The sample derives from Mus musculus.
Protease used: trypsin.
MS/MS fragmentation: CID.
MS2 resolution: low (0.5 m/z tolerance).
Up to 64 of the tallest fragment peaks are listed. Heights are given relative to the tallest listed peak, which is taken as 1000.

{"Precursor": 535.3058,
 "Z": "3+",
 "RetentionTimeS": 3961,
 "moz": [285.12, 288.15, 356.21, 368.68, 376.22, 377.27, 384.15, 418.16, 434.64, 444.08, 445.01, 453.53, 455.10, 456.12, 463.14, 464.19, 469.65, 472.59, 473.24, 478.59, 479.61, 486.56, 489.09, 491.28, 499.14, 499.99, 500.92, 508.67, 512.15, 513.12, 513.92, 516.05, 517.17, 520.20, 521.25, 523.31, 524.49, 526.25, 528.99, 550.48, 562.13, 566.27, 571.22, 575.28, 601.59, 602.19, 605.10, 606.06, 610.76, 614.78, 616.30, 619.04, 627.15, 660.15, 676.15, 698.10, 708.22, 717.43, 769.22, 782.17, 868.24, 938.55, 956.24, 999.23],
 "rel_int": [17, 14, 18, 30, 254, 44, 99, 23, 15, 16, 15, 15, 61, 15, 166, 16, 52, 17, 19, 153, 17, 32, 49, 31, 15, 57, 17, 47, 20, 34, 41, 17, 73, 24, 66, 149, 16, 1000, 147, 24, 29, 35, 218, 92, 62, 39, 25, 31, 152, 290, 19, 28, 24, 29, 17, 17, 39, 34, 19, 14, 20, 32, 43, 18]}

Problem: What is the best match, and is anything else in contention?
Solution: GLNVAATAAVMAASK(tmt)
Chance of being right: 99%

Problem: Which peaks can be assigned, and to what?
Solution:
368.68	y5 2+
376.22	y1
377.27	y1 M+1
384.15	b4
418.16	y6 2+
455.10	b5
456.12	b5 M+1
463.14	y2
464.19	y2 M+1
526.25	b6
571.22	b13 2+
575.28	y10 2+
610.76	y11 2+
614.78	b14 2+
717.43	y13 2+

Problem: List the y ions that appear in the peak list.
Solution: y1, y2, y5, y6, y10, y11 and y13.

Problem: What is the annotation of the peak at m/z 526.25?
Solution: For m/z 526.25, the assignment is b6: the first 6 residues (GLNVAA), charge 1+.

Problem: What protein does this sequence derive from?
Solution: Receptor expression-enhancing protein 1 (Reep1, Q8BGH4), residues 125 to 139.

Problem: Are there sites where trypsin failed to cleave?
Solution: No missed cleavages.